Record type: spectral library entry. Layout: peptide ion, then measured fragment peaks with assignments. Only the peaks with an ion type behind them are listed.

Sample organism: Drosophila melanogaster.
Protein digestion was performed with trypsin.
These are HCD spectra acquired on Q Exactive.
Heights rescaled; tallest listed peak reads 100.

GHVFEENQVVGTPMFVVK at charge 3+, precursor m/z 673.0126
101.071(44%) immonium Q
102.055(37%) immonium E
110.072(50%) immonium H
120.081(100%) immonium F
129.102(42%) y1-18
130.086(26%) y1-17
147.113(42%) y1
195.088(83%) b2
229.100(27%) internal PM
246.181(24%) y2
294.156(95%) b3
376.168(51%) internal PMF
407.179(31%) b7^2
441.223(39%) b4
471.208(28%) b8^2
475.236(40%) internal PMFV
492.318(22%) y4
570.267(63%) b5
699.309(69%) b6
720.412(72%) y6
878.481(77%) y8
924.383(23%) b8-17
941.409(82%) b8
977.549(83%) y9
1040.474(22%) b9
Reliability: 0.99